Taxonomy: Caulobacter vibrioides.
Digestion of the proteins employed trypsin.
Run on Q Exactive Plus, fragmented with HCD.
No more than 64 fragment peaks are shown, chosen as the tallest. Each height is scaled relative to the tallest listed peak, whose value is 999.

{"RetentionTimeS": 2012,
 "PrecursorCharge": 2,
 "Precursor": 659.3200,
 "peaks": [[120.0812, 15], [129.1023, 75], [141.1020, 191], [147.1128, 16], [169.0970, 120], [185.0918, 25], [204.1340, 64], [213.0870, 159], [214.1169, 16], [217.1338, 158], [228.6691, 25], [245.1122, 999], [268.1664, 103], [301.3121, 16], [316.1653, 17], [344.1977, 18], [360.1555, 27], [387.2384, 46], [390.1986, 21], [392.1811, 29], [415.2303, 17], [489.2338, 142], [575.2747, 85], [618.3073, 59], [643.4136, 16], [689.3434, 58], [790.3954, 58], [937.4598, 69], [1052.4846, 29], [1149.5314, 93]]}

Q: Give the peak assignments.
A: 120.0812 is immonium F; 129.1023 is y1-H2O+; 141.1020 is a2+; 147.1128 is y1+; 169.0970 is b2+; 204.1340 is y2+; 360.1555 is internal-PDF; 390.1986 is y4+; 575.2747 is y11++; 618.3073 is y6+; 689.3434 is y7+; 790.3954 is y8+; 937.4598 is y9+; 1052.4846 is y10+; 1149.5314 is y11+

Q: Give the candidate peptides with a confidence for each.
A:
#1 PAPDFTAIDADGK	very high, 99%